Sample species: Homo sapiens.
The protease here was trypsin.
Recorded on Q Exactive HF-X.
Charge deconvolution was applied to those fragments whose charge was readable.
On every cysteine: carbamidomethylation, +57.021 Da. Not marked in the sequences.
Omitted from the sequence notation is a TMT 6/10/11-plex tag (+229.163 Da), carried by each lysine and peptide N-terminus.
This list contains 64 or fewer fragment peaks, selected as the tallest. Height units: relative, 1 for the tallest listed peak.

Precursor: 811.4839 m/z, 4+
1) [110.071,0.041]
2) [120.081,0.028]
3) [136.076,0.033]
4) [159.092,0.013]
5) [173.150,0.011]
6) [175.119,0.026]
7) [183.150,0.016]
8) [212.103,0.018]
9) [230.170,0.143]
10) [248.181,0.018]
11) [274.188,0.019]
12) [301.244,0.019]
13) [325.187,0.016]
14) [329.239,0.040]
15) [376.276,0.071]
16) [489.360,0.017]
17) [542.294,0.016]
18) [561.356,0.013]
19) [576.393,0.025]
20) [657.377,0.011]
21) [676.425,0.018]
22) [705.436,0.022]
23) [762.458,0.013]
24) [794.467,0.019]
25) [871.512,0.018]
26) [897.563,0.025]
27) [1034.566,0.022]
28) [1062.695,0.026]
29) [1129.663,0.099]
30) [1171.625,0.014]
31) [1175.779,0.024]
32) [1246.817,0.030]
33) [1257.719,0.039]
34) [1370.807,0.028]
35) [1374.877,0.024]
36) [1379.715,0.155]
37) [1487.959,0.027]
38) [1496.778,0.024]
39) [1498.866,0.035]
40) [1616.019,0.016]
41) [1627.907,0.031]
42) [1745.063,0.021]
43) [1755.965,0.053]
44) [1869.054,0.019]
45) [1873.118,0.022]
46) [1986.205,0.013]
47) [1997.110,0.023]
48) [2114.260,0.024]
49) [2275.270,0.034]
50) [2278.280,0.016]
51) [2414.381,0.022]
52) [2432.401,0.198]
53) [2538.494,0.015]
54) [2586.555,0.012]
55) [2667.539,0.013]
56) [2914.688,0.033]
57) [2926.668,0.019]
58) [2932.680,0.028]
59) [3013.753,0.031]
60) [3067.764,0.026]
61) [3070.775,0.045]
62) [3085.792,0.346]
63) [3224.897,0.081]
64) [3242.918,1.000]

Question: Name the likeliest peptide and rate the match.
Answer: VAQEKDQLQEQLQALKESLK
Confidence: very strong, 99%
Also possible: -

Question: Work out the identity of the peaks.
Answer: 230.170 is intact tag | 301.244 is a1 | 329.239 is b1 | 376.276 is y1 | 489.360 is y2 | 576.393 is y3 | 657.377 is b4 | 705.436 is y4 | 1062.695 is y5 | 1129.663 is b6 | 1175.779 is y6 | 1246.817 is y7 | 1257.719 is b7 | 1370.807 is b8 | 1374.877 is y8 | 1487.959 is y9 | 1498.866 is b9 | 1616.019 is y10 | 1627.907 is b10 | 1745.063 is y11 | 1755.965 is b11 | 1869.054 is b12 | 1873.118 is y12 | 1986.205 is y13 | 1997.110 is b13 | 2114.260 is y14 | 2538.494 is b16 | 2586.555 is y16 | 2667.539 is b17 | 2914.688 is y19 | 3242.918 is parent

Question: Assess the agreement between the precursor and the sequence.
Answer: From the calculated m/z, 811.4837, an error of +0.2 ppm follows.

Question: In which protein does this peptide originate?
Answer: Nuclear mitotic apparatus protein 1 (NUMA1, Q14980), residues 693 to 712.

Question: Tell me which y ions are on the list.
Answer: y1, y2, y3, y4, y5, y6, y7, y8, y9, y10, y11, y12, y13, y14, y16 and y19.